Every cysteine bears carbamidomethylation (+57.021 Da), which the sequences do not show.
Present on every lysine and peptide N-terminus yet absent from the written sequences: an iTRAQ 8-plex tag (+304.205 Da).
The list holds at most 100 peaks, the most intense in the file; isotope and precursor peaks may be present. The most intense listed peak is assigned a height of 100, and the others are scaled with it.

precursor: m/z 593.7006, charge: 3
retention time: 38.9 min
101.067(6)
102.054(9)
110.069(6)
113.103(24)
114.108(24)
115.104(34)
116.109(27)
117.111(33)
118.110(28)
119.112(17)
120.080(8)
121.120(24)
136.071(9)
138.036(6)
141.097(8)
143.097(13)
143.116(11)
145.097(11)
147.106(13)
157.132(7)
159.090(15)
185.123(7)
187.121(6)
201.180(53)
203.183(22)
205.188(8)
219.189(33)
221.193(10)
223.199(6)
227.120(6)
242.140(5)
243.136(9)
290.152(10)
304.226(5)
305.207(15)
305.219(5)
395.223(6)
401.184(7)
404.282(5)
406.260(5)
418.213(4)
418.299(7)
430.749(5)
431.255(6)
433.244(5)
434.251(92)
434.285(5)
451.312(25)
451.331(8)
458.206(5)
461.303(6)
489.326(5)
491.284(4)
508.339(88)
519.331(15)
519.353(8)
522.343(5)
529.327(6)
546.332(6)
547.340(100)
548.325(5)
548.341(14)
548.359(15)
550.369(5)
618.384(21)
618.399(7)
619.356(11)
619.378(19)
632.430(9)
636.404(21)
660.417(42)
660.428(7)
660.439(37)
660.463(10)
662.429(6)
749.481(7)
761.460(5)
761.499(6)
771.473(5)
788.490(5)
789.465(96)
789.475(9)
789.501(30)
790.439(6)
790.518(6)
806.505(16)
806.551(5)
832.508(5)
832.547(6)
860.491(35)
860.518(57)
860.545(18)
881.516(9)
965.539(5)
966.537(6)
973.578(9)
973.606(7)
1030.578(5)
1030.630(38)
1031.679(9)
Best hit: ELIEALGLQGK - 99%
Modifications: only the fixed ones
Elemental formula: C66[13C]14H139N19[15N]2O23
Calculated mass: 1778.0763 Da
Intensity explained: 52%
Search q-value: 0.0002
Order not shown by the fragments: none
Ion assignments:
| m/z | ion |
|---|---|
| 451.312 | y1 |
| 508.339 | y2 |
| 636.404 | y3 |
| 749.481 | y4 |
| 806.505 | y5 |
| 434.251 | b1 |
| 547.340 | b2 |
| 660.428 | b3 |
| 789.465 | b4 |
| 860.491 | b5 |
| 973.578 | b6 |
| 434.285 | y1-NH3 |
| 618.384 | y3-H2O |
| 619.378 | y3-NH3 |
| 789.475 | y5-NH3 |
| 973.606 | y7-NH3 |
| 529.327 | b2-H2O |
| 406.260 | a1 |
| 519.353 | a2 |
| 632.430 | a3 |
| 832.508 | a5 |
| 243.136 | int IE |
| 102.054 | imm(E) |
| 113.103 | tag reporter |
| 114.108 | tag reporter |
| 115.104 | tag reporter |
| 116.109 | tag reporter |
| 117.111 | tag reporter |
| 118.110 | tag reporter |
| 119.112 | tag reporter |
| 121.120 | tag reporter |
| 548.341 | b2 iso1 |

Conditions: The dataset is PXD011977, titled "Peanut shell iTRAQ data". Sample source (organism): Arachis hypogaea. Sample details: run type: fraction series; material: shell; extract: high-pH reversed-phase peptide fraction; itraq channels: mixed treatment conditions. Protein digestion was performed with trypsin. The peptides were measured on TripleTOF 5600.